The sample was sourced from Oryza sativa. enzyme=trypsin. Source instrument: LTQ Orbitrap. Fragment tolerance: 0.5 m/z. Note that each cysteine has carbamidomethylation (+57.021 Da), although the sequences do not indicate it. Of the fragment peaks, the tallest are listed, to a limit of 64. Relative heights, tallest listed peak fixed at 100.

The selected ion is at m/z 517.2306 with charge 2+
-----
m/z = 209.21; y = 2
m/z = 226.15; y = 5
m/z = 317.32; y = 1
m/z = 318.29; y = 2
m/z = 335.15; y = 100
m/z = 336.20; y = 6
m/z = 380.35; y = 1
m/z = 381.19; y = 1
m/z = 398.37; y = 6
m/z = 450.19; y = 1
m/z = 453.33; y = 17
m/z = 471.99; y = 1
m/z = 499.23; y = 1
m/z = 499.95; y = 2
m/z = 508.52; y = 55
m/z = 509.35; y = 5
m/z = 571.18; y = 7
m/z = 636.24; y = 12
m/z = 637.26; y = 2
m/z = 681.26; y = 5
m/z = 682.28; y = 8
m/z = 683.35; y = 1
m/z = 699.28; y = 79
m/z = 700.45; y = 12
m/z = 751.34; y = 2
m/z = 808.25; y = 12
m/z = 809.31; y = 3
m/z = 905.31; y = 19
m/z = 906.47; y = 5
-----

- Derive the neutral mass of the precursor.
  The value is 1032.447 Da, the product of (m/z − 1.00728) and 2.

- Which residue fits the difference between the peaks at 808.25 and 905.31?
  The peaks are 97.06 apart, matching proline (P) with residue mass 97.05.

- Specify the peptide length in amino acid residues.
  A total of 8 residues.

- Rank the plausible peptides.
  #1 KPGDWDCR	99%

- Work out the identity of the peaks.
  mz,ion
209.21,b2-NH3
226.15,b2
335.15,y2
381.19,b4-NH3
398.37,b4
450.19,y3
453.33,y7++
508.52,p-H2O++
636.24,y4
637.26,y4 isotope
681.26,b6-H2O
682.28,b6-NH3
683.35,b6-NH3 isotope
699.28,b6
700.45,b6 isotope
751.34,y5
808.25,y6
809.31,y6 isotope
905.31,y7
906.47,y7 isotope

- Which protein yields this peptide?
  Os02g0203700 protein (Os02g0203700, A3A4B0), residues 4 to 11; it is shared, with other genes numbering 1.

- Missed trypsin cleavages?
  None present.

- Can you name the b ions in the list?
  b2, b4 and b6.

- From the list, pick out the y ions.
  y2, y3, y4, y5, y6 and y7.